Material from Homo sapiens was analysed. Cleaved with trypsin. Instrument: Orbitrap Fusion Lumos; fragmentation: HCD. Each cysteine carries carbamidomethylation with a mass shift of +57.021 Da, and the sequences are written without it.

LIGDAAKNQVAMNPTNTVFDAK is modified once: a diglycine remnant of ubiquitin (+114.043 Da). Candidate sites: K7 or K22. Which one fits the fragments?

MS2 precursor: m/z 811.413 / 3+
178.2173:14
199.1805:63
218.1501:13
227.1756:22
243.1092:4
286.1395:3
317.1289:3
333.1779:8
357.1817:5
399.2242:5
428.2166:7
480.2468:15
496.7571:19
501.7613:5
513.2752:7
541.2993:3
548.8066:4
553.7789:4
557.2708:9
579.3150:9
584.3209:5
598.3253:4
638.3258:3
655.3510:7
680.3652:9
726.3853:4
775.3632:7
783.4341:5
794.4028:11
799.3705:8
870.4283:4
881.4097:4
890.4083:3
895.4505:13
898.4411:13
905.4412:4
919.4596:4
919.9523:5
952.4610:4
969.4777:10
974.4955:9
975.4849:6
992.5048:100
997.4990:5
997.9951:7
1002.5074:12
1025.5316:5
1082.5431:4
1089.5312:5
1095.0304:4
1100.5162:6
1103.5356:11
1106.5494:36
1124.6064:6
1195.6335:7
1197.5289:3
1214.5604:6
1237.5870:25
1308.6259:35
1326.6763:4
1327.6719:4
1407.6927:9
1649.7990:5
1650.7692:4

The modified residue is K7: LIGDAAK[+114.0429]NQVAMNPTNTVFDAK. The modification must be on K7, not on K22, to fit y9+ at 992.5048, y11+ at 1237.5870 and y12+ at 1308.6259.

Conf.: firm, 99%
Fragment annotation:
199.1805  a2+
218.1501  y2+
227.1756  b2+
243.1092  internal-NQ
286.1395  internal-IGD
317.1289  internal-AMN
333.1779  y3+
399.2242  b4+
480.2468  y4+
496.7571  y9++
513.2752  b9++
541.2993  b6+
553.7789  y10++
579.3150  y5+
598.3253  b11++
680.3652  y6+
783.4341  b7+
794.4028  y7+
895.4505  y8+
974.4955  y9-H2O+
975.4849  y9-NH3+
992.5048  y9+
1025.5316  b9+
1089.5312  y10-NH3+
1095.0304  y20-NH3++
1103.5356  y20++
1106.5494  y10+
1124.6064  b10+
1195.6335  b11+
1237.5870  y11+
1308.6259  y12+
1326.6763  b12+
1327.6719  b12+ M+1
1407.6927  y13+
1649.7990  y15+